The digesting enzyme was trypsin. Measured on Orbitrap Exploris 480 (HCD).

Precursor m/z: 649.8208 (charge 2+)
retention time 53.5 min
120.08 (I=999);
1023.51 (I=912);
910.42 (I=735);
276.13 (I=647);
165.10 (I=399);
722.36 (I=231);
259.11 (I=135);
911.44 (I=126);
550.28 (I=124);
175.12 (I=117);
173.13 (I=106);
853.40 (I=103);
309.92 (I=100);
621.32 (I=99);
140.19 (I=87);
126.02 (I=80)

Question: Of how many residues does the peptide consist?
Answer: Its length is 11 residues.

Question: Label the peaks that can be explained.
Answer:
175.12,y1
550.28,y4
722.36,y6
853.40,y7
910.42,y8
1023.51,y9
276.13,b2
259.11,b2-NH3
120.08,imm F

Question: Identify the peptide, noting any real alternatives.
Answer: FQIGMTAPFMR
Confidence: 0.99
Also possible: none close

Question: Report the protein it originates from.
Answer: Bifunctional glyoxylate cycle protein (icl-1, Q10663), residues 734 to 744.

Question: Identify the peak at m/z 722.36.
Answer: m/z 722.36 is due to y6, that is, the last 6 residues (TAPFMR), charge 1+.

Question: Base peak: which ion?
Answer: Identity of m/z 120.08: imm F - the immonium ion of phenylalanine.